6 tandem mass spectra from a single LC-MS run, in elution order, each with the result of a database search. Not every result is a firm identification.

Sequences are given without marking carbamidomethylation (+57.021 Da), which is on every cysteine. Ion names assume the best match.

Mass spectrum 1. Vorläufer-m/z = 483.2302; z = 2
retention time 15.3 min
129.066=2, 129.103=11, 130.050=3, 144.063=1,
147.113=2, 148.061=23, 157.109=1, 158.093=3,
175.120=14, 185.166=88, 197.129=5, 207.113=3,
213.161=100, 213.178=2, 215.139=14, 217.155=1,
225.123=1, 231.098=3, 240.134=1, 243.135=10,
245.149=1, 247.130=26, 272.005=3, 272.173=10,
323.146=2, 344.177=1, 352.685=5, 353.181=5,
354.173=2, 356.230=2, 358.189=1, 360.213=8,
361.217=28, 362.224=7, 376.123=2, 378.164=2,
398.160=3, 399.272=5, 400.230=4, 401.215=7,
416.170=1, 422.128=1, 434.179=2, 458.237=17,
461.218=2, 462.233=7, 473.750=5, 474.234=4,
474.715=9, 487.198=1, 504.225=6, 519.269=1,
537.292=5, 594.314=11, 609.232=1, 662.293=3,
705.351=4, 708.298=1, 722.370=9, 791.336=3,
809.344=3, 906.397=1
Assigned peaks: y1-H2O at 157.109, y1-NH3 at 158.093, y1 at 175.120, y4 at 462.233, parent-NH3^2+ at 474.715, b4-NH3 at 487.198, b4 at 504.225, b6 at 662.293, y6 at 708.298, b7 at 791.336, y7 at 809.344
Candidate: RTMDASER (confidence 85%)
Formula: C36H64N14O15S
Theoretical neutral mass: 964.4396 Da
Mass error: +6.4 ppm
Organism: Homo sapiens
Residues whose order the peaks leave open: M3-D4, A5-S6

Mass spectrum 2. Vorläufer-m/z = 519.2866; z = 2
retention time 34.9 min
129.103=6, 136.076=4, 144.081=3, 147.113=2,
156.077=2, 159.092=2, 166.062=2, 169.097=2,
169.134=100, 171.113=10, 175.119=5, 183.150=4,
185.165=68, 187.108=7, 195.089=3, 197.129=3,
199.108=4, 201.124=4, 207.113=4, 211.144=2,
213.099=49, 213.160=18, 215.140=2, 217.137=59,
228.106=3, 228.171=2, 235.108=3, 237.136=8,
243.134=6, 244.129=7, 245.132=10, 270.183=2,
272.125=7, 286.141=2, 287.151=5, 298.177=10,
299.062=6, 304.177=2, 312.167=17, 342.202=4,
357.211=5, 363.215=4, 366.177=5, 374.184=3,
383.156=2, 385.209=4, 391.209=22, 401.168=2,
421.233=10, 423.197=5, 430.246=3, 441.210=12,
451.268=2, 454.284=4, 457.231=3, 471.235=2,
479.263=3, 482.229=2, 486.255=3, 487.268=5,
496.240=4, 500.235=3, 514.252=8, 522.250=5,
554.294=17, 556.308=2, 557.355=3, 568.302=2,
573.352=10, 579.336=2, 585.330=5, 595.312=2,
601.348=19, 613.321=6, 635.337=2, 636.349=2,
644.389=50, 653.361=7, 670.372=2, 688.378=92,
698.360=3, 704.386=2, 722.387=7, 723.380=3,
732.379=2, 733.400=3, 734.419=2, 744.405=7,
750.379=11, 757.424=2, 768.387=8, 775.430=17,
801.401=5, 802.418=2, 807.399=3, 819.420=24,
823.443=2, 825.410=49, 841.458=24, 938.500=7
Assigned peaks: a2 at 185.165, y2-H2O at 195.089, y2 at 213.099, b2 at 213.160, b3 at 270.183, internal GDV at 272.125, internal LGD at 286.141, y3 at 312.167, internal VIE at 342.202, a4 at 357.211, internal EVH at 366.177, b4 at 385.209, y4-H2O at 423.197, y4 at 441.210, internal DVIE at 457.231, internal IEVH at 479.263, y5 at 554.294, y6 at 653.361, y7-H2O at 750.379, y7 at 768.387, y8-H2O at 807.399, y8 at 825.410, y9 at 938.500
Candidate: VLGDVIEVHG (confidence 99%)
Formula: C46H76N12O15
Theoretical neutral mass: 1036.5553 Da
Mass error: +3.2 ppm
Organism: Homo sapiens
Residues whose order the peaks leave open: H9-G10

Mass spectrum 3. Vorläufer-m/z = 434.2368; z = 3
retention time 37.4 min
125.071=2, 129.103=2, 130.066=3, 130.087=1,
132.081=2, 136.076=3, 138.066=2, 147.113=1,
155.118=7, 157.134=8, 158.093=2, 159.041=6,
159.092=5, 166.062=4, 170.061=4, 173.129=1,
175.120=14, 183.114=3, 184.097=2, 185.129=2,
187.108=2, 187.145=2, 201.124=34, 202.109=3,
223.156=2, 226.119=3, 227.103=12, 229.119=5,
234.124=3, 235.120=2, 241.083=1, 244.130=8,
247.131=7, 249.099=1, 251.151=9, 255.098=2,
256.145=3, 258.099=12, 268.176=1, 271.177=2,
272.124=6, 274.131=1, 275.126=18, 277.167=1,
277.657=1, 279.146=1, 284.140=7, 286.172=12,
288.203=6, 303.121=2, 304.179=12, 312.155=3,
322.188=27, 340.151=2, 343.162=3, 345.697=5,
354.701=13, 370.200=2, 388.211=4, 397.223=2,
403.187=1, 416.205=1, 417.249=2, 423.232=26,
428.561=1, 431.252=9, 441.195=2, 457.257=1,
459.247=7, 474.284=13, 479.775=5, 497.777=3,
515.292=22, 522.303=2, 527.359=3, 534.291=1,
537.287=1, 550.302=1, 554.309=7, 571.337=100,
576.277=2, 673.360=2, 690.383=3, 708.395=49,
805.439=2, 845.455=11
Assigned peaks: internal IA-CO at 157.134, y1-NH3 at 158.093, b1 at 159.041, imm W at 159.092, y1 at 175.120, internal IA at 185.129, internal IH-CO at 223.156, internal HP at 235.120, a2 at 244.130, internal HH-CO at 247.131, internal IH at 251.151, internal PW-CO at 256.145, y2-NH3 at 271.177, b2 at 272.124, internal HH at 275.126, y4-NH3^2+ at 277.657, internal PW at 284.140, y4^2+ at 286.172, y2 at 288.203, internal AIH at 322.188, b3 at 343.162, y5^2+ at 354.701, internal IHH at 388.211, internal PWI at 397.223, y6^2+ at 423.232, parent-NH3^3+ at 428.561, y3-NH3 at 457.257, internal AIHH at 459.247, y3 at 474.284, y7^2+ at 479.775, y8^2+ at 515.292, y4-NH3 at 554.309, y4 at 571.337, y5 at 708.395, y6 at 845.455
Candidate: (carb)-DIAIHHPWIR (confidence 90%)
Formula: C60H89N19O14
Theoretical neutral mass: 1299.6836 Da
Mass error: +3.8 ppm
Organism: Homo sapiens
Residues whose order the peaks leave open: none

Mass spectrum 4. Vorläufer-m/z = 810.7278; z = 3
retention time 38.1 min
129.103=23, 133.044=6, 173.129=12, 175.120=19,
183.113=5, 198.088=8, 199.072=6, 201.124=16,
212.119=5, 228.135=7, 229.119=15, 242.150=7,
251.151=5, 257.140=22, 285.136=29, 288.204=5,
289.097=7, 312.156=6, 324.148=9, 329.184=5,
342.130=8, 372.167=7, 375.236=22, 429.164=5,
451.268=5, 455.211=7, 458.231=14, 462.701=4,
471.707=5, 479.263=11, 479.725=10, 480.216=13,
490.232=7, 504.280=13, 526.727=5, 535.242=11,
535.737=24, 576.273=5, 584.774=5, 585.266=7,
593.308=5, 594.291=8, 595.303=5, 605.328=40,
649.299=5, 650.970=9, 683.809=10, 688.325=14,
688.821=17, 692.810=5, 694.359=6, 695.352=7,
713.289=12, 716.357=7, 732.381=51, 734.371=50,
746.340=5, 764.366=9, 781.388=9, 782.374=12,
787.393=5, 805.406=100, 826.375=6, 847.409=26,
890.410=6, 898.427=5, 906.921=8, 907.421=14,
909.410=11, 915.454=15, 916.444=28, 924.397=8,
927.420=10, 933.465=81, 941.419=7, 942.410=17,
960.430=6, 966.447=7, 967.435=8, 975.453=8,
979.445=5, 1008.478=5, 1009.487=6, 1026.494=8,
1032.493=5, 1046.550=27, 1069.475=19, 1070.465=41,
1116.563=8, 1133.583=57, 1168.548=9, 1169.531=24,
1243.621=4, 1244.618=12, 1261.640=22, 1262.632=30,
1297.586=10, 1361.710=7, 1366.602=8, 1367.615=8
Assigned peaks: imm C(cam) at 133.044, y1 at 175.120, a2 at 201.124, internal QV at 228.135, b2 at 229.119, internal LQ at 242.150, internal LH at 251.151, y2 at 288.204, internal CQ at 289.097, internal QSL at 329.184, y3 at 375.236, a4 at 451.268, y8-H2O^2+ at 458.231, b8-H2O^2+ at 462.701, b8^2+ at 471.707, b4 at 479.263, y4 at 504.280, b9-H2O^2+ at 526.727, b9^2+ at 535.737, b5-H2O at 576.273, b10^2+ at 585.266, b5 at 594.291, y5 at 605.328, b11^2+ at 649.299, b12-H2O^2+ at 683.809, b12^2+ at 692.810, y6-H2O at 716.357, y6 at 734.371, b7-H2O at 764.366, b7 at 782.374, y7-H2O at 787.393, y7 at 805.406, y8-H2O at 915.454, y8-NH3 at 916.444, b8-H2O at 924.397, y8 at 933.465, b8 at 942.410, y9 at 1046.550, b9 at 1070.465, y10-NH3 at 1116.563, y10 at 1133.583, b10 at 1169.531, y11-H2O at 1243.621, y11-NH3 at 1244.618, y11 at 1261.640, b11 at 1297.586, b12-H2O at 1366.602, b12-H2O isotope at 1367.615
Candidate: VELHN(deam)TSCQVQSLQAETESLR (confidence 65%) / VELHNTSCQ(deam)VQSLQAETESLR (confidence 20%)
Organism: Homo sapiens

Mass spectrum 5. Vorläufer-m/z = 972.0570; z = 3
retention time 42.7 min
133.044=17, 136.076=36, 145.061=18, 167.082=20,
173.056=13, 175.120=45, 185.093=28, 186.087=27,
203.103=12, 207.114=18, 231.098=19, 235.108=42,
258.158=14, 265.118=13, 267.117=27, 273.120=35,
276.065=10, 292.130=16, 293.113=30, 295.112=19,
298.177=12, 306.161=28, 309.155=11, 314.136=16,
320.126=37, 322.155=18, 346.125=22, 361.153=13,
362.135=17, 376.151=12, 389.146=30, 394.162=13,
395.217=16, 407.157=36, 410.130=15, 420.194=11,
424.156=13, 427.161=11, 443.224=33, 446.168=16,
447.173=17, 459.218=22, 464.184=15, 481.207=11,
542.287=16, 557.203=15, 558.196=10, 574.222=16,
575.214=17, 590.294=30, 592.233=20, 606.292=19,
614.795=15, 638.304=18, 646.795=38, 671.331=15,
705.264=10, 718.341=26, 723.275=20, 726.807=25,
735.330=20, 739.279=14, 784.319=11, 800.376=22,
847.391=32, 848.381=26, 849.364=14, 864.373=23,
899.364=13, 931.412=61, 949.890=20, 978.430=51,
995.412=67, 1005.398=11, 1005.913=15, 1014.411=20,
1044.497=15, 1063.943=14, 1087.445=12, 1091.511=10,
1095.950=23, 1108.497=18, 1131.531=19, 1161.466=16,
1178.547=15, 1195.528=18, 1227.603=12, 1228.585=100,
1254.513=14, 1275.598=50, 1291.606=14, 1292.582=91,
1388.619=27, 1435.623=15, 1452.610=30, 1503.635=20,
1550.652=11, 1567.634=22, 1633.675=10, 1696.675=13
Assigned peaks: imm C(cam) at 133.044, imm Y at 136.076, a2 at 145.061, internal PS-H2O at 167.082, b2 at 173.056, y1 at 175.120, internal PS at 185.093, internal GQ at 186.087, internal TT at 203.103, internal FS-CO at 207.114, internal ET at 231.098, internal FS at 235.108, y2-CH4SO at 258.158, internal YE-CO at 265.118, internal MY-CO at 267.117, internal SGQ at 273.120, internal DC at 276.065, a3 at 292.130, internal YE at 293.113, internal MY at 295.112, internal PSI at 298.177, b3 at 320.126, y2 at 322.155, internal TED at 346.125, internal YET-H2O at 376.151, b4-H2O at 389.146, internal YET at 394.162, y3-CH4SO at 395.217, b4 at 407.157, internal MYE at 424.156, b5-H2O at 446.168, internal TTED at 447.173, y3 at 459.218, b5 at 464.184, y4-CH4SO at 542.287, b6-H2O at 574.222, b6-NH3 at 575.214, b6 at 592.233, y4 at 606.292, y10-CH4SO^2+ at 614.795, y10^2+ at 646.795, y5-CH4SO at 671.331, b7-H2O at 705.264, b7 at 723.275, y11^2+ at 726.807, y5 at 735.330, y12^2+ at 784.319, y6-CH4SO at 800.376, y6 at 864.373, y14^2+ at 899.364, y7-CH4SO at 931.412, y15^2+ at 949.890, y7 at 995.412, y16-H2O^2+ at 1005.398, y16-NH3^2+ at 1005.913, y16^2+ at 1014.411, y8-CH4SO at 1044.497, y17-CH4SO^2+ at 1063.943, y17-NH3^2+ at 1087.445, y17^2+ at 1095.950, y8 at 1108.497, y9-CH4SO at 1131.531, y18^2+ at 1161.466, y9 at 1195.528, y10-CH4SO at 1228.585, y10 at 1292.582, y11-CH4SO at 1388.619, y11 at 1452.610, y12-CH4SO at 1503.635, y12 at 1567.634, y13 at 1696.675
Candidate: GDFSGQMYETTEDCPSIMEQ(deam)FHM(ox)R via the M+1 peak (confidence 90%)
Formula: C121H177N31O45S4
Theoretical neutral mass: 2912.1398 Da
Organism: Homo sapiens
Residues whose order the peaks leave open: G1-D2

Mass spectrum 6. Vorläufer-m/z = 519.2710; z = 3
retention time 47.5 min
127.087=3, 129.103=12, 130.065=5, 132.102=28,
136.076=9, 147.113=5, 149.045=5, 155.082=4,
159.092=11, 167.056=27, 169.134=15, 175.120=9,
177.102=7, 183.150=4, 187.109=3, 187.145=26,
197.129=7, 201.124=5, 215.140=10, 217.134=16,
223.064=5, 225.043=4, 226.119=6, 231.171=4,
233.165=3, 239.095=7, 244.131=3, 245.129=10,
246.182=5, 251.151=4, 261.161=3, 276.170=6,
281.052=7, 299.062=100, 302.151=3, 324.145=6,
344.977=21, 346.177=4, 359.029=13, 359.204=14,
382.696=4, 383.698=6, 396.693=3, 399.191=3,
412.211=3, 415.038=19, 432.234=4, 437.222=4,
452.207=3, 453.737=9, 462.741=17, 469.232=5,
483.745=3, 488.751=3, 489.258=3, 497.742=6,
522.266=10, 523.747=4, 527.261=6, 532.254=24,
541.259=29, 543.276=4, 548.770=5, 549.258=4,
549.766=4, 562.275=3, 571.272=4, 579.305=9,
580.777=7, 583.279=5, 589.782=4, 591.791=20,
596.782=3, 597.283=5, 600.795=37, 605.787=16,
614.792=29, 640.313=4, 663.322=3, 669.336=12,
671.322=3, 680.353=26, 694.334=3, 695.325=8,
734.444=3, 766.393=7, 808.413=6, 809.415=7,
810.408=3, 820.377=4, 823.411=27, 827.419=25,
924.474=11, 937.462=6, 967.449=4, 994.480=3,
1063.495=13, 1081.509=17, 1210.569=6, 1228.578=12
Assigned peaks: y1 at 132.102, imm W at 159.092, b2-H2O at 226.119, y2 at 231.171, b2 at 244.131, internal QWH at 452.207, b7^2+ at 469.232, b8^2+ at 497.742, b9-H2O^2+ at 532.254, b9^2+ at 541.259, b10-H2O^2+ at 605.787, b10^2+ at 614.792, b11^2+ at 663.322, b5 at 695.325, b6 at 808.413, b7 at 937.462, b8 at 994.480, b9-H2O at 1063.495, b9 at 1081.509, b10-H2O at 1210.569, b10 at 1228.578
Candidate: DKQWHLEGSFPVL (confidence 99%)
Formula: C73H106N18O20
Theoretical neutral mass: 1554.7831 Da
Mass error: +5.2 ppm
Organism: Homo sapiens
Residues whose order the peaks leave open: D1-K2, Q3-H5

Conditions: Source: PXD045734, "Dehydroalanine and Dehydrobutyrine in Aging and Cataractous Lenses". Source organism: Homo sapiens. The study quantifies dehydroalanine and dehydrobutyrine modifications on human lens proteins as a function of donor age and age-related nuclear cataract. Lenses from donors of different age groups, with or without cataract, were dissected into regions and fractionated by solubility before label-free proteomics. Experimental condition: material: lens fiber cells; extract: urea-insoluble fraction; lens region: outer nucleus. Proteolysis was carried out with trypsin. Tandem mass spectra were obtained on Q Exactive by means of HCD fragmentation.